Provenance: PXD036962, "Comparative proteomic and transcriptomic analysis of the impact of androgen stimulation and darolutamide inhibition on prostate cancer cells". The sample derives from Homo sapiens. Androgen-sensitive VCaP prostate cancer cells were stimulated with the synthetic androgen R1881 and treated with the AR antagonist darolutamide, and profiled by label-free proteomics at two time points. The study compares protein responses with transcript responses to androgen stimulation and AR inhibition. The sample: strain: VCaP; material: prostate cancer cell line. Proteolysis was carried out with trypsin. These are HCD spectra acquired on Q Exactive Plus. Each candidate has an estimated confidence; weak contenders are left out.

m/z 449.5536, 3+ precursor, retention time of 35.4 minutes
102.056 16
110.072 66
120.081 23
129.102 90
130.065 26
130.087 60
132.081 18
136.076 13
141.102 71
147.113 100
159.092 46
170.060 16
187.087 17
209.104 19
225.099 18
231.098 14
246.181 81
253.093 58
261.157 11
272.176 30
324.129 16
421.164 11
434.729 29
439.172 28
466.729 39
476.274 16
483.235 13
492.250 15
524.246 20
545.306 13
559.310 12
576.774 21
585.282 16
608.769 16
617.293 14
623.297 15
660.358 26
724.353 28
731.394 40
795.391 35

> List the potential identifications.
1) LWDHATM[+15.9949]TEVK - almost certain, 99%

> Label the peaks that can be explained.
imm(E) (102.056), imm(H) (110.072), y1-H2O (129.102), y1-NH3 (130.087), y1 (147.113), imm(W) (159.092), int. HA (209.104), int. DH-CO (225.099), int. TE (231.098), y2 (246.181), int. DH (253.093), a2 (272.176), int. DHA (324.129), y8-CH4SO++ (434.729), int. WDH (439.172), y8++ (466.729), y4 (476.274), y9-CH4SO++ (492.250), y9++ (524.246), y5-CH4SO (559.310), y10-CH4SO++ (585.282), y10-NH3++ (608.769), y10++ (617.293), b5 (623.297), y6-CH4SO (660.358), b6 (724.353), y7-CH4SO (731.394), y7 (795.391)

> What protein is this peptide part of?
Serine-threonine kinase receptor-associated protein (STRAP, Q9Y3F4), residues 168 to 178.

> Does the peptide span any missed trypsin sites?
No site was missed.

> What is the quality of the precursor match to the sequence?
The calculated value is m/z 449.5518, and the resulting error is +4.0 ppm.

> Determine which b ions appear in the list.
b5 and b6.